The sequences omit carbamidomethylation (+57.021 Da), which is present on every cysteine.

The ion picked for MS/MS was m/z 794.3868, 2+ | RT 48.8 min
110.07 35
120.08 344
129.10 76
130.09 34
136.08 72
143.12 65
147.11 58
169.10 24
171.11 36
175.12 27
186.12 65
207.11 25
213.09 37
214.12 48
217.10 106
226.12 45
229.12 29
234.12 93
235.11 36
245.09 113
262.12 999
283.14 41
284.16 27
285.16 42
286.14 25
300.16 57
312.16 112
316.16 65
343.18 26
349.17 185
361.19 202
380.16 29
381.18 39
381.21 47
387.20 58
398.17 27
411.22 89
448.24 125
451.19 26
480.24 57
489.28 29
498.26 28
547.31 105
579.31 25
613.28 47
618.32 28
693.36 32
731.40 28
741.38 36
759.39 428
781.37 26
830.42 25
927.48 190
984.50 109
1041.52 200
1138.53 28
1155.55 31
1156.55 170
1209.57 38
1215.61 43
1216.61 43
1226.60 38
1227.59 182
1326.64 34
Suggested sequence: FNVAN[+0.9840]GGPAPDVVSDK - 99%
Mods: deamidation on N5
Molecular formula: C69H106N18O25
Protein's organism: Homo sapiens
Ion assignments: imm(F) (120.08); y1-H2O (129.10); y1-NH3 (130.09); VA-CO internal (143.12); y1 (147.11); PA internal (169.10); VA internal (171.11); NV-CO internal (186.12); PD internal (213.09); NV internal (214.12); GPA internal (226.12); a2 (234.12); b2-NH3 (245.09); b2 (262.12); GGPA internal (283.14); NVA internal (285.16); VAN[+0.9840] internal (286.14); PDV internal (312.16); b3-H2O (343.18); y3 (349.17); b3 (361.19); PAPD internal (381.18); PDVV internal (411.22); y4 (448.24); PAPDV internal (480.24); PDVVS internal (498.26); y5 (547.31); PAPDVV internal (579.31); PDVVSD internal (613.28); y7-H2O (741.38); y7 (759.39); y8 (830.42); y9 (927.48); y10 (984.50); y11 (1041.52); y12-H2O (1138.53); y12 (1156.55); y13-H2O (1209.57); y13 (1227.59); b14 (1326.64)

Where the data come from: The sample derives from Homo sapiens. The sample: clinical group: histologically normal; time: adult; material: urinary bladder; extract: basic reversed-phase peptide fractionation; method: basic reversed-phase fractionation, LTQ Orbitrap Elite; fraction: 04. Enzymatic digestion was performed using trypsin. Fragmentation method: HCD.